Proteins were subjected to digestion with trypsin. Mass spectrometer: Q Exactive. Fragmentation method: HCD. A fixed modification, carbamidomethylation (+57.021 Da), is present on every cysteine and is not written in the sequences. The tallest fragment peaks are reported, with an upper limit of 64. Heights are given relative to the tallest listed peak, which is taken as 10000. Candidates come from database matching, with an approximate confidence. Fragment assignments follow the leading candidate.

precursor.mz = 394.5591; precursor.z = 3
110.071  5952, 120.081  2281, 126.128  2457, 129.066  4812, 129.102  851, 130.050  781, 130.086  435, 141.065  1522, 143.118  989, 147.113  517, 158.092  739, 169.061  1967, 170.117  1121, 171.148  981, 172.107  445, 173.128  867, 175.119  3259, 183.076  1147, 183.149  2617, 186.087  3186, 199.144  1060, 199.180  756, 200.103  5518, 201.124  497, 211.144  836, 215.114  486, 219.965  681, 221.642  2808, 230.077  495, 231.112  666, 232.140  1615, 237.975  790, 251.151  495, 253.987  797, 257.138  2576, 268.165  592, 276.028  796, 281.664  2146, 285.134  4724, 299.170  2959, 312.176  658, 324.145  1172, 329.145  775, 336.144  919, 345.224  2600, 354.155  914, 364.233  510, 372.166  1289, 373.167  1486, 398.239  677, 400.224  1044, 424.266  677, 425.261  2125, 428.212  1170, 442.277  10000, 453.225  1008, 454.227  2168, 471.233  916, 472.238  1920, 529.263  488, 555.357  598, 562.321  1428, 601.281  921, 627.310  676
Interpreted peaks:
| m/z | ion |
|---|---|
| 175.119 | y1 +R |
| 232.140 | y2 +G |
| 345.224 | y3 +I |
| 442.277 | y4 +P |
| 221.642 | y4 2+ |
| 555.357 | y5 +L |
| 200.103 | b2 +AQ |
| 299.170 | b3 +V |
| 398.239 | b4 +V |
| 627.310 | b6 +ND |
| 158.092 | y1-NH3 |
| 215.114 | y2-NH3 |
| 424.266 | y4-H2O |
| 183.076 | b2-NH3 |
| 172.107 | a2 |
| 268.165 | internal PIG |
| 329.145 | internal VND |
| 428.212 | internal VVND |
Putative peptide: AQVVNDLPIGR
Match probability: 0.99
Alternatives: n/a
Intensity explained: 35%; Bond coverage: 8 of 10; Neutral mass: 1180.655 Da